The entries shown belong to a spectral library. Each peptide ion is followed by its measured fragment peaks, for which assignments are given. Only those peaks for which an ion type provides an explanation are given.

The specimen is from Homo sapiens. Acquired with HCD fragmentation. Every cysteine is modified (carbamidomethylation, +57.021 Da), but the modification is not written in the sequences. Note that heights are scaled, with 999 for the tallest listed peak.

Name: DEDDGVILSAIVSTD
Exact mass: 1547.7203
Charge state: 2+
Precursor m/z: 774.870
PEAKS
(161.092 295) = internal-ST-CO, (185.165 155) = internal-VI-CO, (189.087 999) = internal-ST
(213.160 138) = internal-VI, (217.082 883) = a_2, (235.093 908) = y_2
(245.077 512) = b_2, (272.125 259) = internal-DGV, (272.161 429) = internal-LSA
(288.083 136) = internal-DDG, (304.114 678) = y_3-H2O, (322.125 615) = y_3
(360.105 235) = b_3, (371.230 696) = internal-SAIV, (387.151 238) = internal-DDGV
(403.186 132) = y_4-H2O, (421.194 291) = y_4, (475.132 228) = b_4
(514.140 125) = b_5-H2O, (532.152 202) = b_5, (534.276 193) = y_5
(603.227 223) = a_6, (613.212 353) = b_6-H2O, (631.222 716) = b_6
(692.347 256) = y_7, (726.293 220) = b_7-H2O, (744.306 428) = b_7
(805.435 234) = y_8, (857.391 245) = b_8, (918.523 148) = y_9
(997.441 205) = b_10-H2O, (1015.458 214) = b_10, (1128.543 180) = b_11
Assignment confidence: 99%

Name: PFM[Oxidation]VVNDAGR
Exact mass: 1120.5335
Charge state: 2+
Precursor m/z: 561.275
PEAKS
(120.081 134) = Imm-F, (175.119 173) = y_1, (217.133 844) = a_2
(219.115 69) = internal-M[Oxidation]V-CO, (232.140 39) = y_2, (245.129 465) = b_2
(247.110 29) = internal-M[Oxidation]V, (295.111 152) = internal-FM[Oxidation], (303.177 467) = y_3
(328.167 73) = b_3-CH4SO, (392.163 605) = b_3, (394.178 34) = internal-FM[Oxidation]V
(407.215 32) = y_8-CH4SO^2, (418.204 105) = y_4, (427.231 32) = b_4-CH4SO
(439.215 77) = y_8^2, (463.235 63) = a_4, (480.747 112) = y_9-CH4SO^2
(491.227 185) = b_4, (512.745 36) = y_9^2, (515.222 28) = y_5-NH3
(529.274 333) = p-CH4SO^2, (532.247 506) = y_5, (590.300 34) = b_5
(631.314 918) = y_6, (730.383 996) = y_7, (813.417 999) = y_8-CH4SO
(877.419 674) = y_8, (960.484 363) = y_9-CH4SO, (1024.486 301) = y_9
Assignment confidence: 99%

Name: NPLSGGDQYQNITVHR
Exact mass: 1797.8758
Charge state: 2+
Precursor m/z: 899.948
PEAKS
(175.119 894) = y_1, (184.108 239) = a_2, (195.076 179) = b_2-NH3
(212.103 863) = b_2, (307.176 485) = b_3-H2O, (308.160 999) = b_3-NH3
(312.179 951) = y_2, (325.186 905) = b_3, (395.190 139) = b_4-NH3
(411.245 123) = y_3, (412.218 191) = b_4, (512.295 302) = y_4
(527.244 136) = internal-PLSGGD, (739.419 204) = y_6, (867.469 218) = y_7
(1158.591 242) = y_9, (1387.683 307) = y_12, (1388.660 254) = b_13
(1474.712 998) = y_13
Assignment confidence: 99%